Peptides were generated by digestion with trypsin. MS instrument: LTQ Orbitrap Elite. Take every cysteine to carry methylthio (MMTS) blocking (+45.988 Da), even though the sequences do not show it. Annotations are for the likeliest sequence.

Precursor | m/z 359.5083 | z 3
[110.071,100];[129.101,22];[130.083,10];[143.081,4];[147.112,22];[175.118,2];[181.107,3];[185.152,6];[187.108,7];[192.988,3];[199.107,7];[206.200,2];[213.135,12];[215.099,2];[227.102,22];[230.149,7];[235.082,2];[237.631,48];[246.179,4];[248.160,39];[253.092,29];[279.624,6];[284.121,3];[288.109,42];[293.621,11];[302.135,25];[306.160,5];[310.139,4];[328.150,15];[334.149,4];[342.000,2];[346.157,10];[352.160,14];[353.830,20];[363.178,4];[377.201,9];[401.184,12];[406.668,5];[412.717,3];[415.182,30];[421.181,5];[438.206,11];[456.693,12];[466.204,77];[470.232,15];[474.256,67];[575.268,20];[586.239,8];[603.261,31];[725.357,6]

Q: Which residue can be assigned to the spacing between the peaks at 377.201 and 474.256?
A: The residue matching the gap of 97.055 is proline (P), residue mass 97.053.

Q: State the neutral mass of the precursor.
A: The value is 1075.503 Da, the product of (m/z − 1.00728) and 3.

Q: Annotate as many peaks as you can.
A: 147.112: y1; 248.160: y2; 377.201: y3; 474.256: y4; 237.631: y4²⁺; 306.160: y5²⁺; 725.357: y6; 363.178: y6²⁺; 412.717: y7²⁺; 470.232: y8²⁺; 253.092: b2; 352.160: b3; 466.204: b4; 603.261: b5; 302.135: b5²⁺; 415.182: b7²⁺; 129.101: y1-H2O; 230.149: y2-H2O; 235.082: b2-H2O; 334.149: b3-H2O; 586.239: b5-NH3; 293.621: b5-NH3²⁺; 406.668: b7-NH3²⁺; 438.206: a4; 575.268: a5; 353.830: parent-NH3³⁺; 199.107: int(PE-CO); 227.102: int(PE); 310.139: int(PET-H2O); 328.150: int(PET); 110.071: immonium H

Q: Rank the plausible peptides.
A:
  HDVNHPETK (confidence 0.99)

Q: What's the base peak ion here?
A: m/z 110.071 is identified as immonium H, representing the immonium ion of histidine.

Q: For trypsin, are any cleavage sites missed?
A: No missed cleavages.